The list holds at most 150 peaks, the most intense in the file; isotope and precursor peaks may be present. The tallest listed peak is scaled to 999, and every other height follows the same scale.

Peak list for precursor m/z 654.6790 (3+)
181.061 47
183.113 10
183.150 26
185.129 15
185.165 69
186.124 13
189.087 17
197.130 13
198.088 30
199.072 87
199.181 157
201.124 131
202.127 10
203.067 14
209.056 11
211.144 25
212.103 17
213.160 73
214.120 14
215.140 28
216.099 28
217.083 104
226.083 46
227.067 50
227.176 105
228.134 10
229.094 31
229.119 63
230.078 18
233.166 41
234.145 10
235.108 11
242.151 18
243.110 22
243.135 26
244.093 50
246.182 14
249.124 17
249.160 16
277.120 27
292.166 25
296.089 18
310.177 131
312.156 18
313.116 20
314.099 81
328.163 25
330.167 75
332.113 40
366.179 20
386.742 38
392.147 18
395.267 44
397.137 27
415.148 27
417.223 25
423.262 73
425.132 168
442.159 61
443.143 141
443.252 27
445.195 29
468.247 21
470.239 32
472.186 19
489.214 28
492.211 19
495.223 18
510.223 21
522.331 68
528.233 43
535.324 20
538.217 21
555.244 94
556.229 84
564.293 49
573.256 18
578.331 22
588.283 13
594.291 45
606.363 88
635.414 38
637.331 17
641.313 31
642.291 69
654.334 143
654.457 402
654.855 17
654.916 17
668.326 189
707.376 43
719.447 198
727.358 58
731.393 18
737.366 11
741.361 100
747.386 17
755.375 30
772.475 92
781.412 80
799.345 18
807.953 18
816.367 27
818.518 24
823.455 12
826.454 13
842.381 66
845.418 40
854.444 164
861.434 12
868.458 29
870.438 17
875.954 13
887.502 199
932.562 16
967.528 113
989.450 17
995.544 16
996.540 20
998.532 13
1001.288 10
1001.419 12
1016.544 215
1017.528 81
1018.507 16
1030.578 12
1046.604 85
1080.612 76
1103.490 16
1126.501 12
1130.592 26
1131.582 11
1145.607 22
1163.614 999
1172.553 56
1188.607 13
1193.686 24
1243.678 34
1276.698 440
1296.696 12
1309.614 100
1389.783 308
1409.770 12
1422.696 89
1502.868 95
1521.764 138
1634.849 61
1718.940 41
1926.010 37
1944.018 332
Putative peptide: QDSEILIFEDHLVLYK
Reliability: 99%
Theoretical neutral mass: 1961.0146 Da; Precursor mass error: +0.3 ppm; Explained intensity: 56%; Bond coverage: 12 of 15; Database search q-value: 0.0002; Organism: Saccharomyces cerevisiae; Measured neutral mass: 1961.015 Da; Order taken from the database: Q1-D2, S3-E4, Y15-K16
Interpreted peaks: 185.165: internal-LV-CO; 189.087: internal-SE-CO; 199.072: internal-SE-H2O; 199.181: internal-IL-CO; 203.067: internal-DS; 213.160: internal-LV; 215.140: internal-EI-CO; 216.099: a2; 217.083: internal-SE; 226.083: b2-H2O; 227.067: b2-NH3; 227.176: internal-IL; 243.135: internal-EI; 244.093: b2; 249.124: internal-FE-CO; 277.120: internal-FE; 292.166: y2-H2O; 310.177: y2; 312.156: internal-SEI-H2O; 313.116: b3-H2O; 314.099: b3-NH3; 330.167: internal-SEI; 332.113: internal-DSE; 366.179: internal-DHL; 386.742: y6++; 392.147: internal-FED; 423.262: y3; 442.159: b4-H2O; 443.143: b4-NH3; 443.252: internal-SEIL; 445.195: internal-DSEI; 495.223: internal-EDHL; 522.331: y4; 555.244: b5-H2O; 556.229: b5-NH3; 573.256: b5; 635.414: y5; 668.326: b6-H2O; 772.475: y6; 781.412: b7-H2O; 807.953: y13-NH3++; 887.502: y7; 998.532: y8-H2O; 1016.544: y8; 1145.607: y9-H2O; 1163.614: y9; 1172.553: b10-H2O; 1276.698: y10; 1309.614: b11-H2O; 1389.783: y11; 1422.696: b12-H2O; 1502.868: y12; 1521.764: b13-H2O; 1634.849: b14-H2O; 1718.940: y14

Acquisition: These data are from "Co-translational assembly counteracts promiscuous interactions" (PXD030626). Sample organism: Saccharomyces cerevisiae. The study asks whether structural motifs in yeast nucleoporins drive co-translational assembly of nuclear pore subcomplexes. Quantitative mass spectrometry of StrepII-tagged Nsp1 pull-downs compared complex composition between Nup57 wild-type and Nup57 mutant strains (alpha-beta domain deletion and CCS1 chimeras with Nup82). The sample: material: affinity pull-down eluate. Proteolytic enzyme: trypsin. Which instrument? Orbitrap Fusion Lumos. Fragments with a clear isotope pattern were recalculated as singly charged ions.